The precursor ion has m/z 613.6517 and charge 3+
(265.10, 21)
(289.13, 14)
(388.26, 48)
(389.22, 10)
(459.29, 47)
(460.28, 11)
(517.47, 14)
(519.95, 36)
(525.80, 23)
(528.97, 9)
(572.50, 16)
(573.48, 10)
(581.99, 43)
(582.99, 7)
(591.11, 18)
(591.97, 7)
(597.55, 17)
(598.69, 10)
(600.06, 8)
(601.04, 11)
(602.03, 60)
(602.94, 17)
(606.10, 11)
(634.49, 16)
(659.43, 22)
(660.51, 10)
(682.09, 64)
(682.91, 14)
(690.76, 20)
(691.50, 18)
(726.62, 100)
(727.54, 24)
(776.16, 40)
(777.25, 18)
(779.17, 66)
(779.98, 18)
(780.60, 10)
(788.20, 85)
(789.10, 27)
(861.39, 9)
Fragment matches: 726.62 is b14++; 788.20 is y15++; 682.09 is b13-H2O++; 388.26 is y3; 459.29 is y4; 581.99 is b11-H2O++; 776.16 is b15++; 659.43 is y6; 265.10 is b2; 591.11 is b11++; 572.50 is y5; 634.49 is b12++; 289.13 is y2; 517.47 is b10++; 460.28 is y4 iso1; 389.22 is y3 iso1; 660.51 is y6 iso1; 861.39 is b8
Possible identities:
1) YTPSNQAVATFSLAVNR, probability 99%
Formula: C81H127N23O26 | Monoisotopic mass: 1837.9323 Da | Error: +0.5 ppm | Bond coverage: 8 of 16 | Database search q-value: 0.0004 | From protein: Single-stranded DNA-binding protein 1 (ssb1, P66850) | Protein's organism: Streptococcus agalactiae

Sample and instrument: The study covers Streptococcus agalactiae FSL S3-026 and Streptococcus dysgalactiae subsp. equisimilis SK1249. The study examines how the multidomain architecture of the Streptococcus dysgalactiae phage endolysin PlySK1249 (amidase, LysM binding and CHAP endopeptidase domains) contributes to lysis and how host cell wall proteases cleave it. LC-MS/MS was used for three purposes: peptidoglycan digests from the full enzyme and truncated constructs, gel bands of proteolysed endolysin, and size-exclusion fractions of a cell wall protein extract, to identify the proteases. The protease here was trypsin. Expect fragment mass errors of up to 0.5 m/z.